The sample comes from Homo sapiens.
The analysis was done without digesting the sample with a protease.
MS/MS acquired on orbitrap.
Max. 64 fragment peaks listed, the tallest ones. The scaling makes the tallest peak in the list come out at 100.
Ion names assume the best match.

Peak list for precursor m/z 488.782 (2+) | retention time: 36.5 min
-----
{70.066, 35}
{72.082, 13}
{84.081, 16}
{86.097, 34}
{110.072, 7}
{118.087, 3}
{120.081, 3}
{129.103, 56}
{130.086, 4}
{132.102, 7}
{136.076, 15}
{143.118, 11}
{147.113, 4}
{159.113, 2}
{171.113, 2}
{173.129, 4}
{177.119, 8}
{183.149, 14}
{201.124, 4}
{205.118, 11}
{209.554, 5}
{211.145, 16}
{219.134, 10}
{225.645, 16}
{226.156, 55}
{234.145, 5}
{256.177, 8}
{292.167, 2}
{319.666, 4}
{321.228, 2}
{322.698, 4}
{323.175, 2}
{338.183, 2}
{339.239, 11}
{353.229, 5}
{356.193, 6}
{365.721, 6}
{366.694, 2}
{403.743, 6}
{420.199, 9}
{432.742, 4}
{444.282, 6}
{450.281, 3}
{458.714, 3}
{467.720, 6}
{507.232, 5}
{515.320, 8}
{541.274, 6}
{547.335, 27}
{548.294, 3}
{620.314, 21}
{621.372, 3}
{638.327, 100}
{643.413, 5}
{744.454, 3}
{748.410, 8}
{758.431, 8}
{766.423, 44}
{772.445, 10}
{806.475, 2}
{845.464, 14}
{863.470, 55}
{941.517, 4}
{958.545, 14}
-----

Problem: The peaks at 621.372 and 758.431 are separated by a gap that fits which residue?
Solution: The residue mass of histidine (H) is 137.059, which matches the gap of 137.059.

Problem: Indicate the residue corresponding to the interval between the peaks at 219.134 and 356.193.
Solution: The observed gap, 137.059, agrees with the residue mass of histidine (H), 137.059.

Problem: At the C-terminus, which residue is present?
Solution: Leucine or isoleucine, written L/I.

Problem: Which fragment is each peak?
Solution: 132.10 y1 +L, 219.13 y2 +S, 356.19 y3 +H, 541.27 y6 +GGA, 638.33 y7 +P, 319.67 y7^2, 766.42 y8 +K, 863.47 y9 +P, 211.15 b2 +LP, 339.24 b3 +K, 621.37 b7, 758.43 b8 +H, 845.46 b9 +S, 201.12 y2-H2O, 338.18 y3-H2O, 620.31 y7-H2O, 748.41 y8-H2O, 321.23 b3-H2O, 183.15 a2, 226.16 internal PK, 420.20 internal PGGAH, 507.23 internal PGGAHS, 70.07 immonium P, 84.08 immonium K-NH3, 86.10 immonium L/I, 110.07 immonium H

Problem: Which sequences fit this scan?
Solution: LPKPGGAHSL (confidence 99%)

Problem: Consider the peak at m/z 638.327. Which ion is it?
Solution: The ion y7 gives the peak at m/z 638.327; it corresponds to the last 7 residues (PGGAHSL), charge 1+.

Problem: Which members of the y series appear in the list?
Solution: y1, y2, y3, y6, y7, y8 and y9.

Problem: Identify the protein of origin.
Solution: Alpha-mannosidase 2C1 (MAN2C1, Q9NTJ4), residues 640 to 649.

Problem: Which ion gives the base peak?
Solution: The ion y7 gives the peak at m/z 638.327; it corresponds to the last 7 residues (PGGAHSL), charge 1+.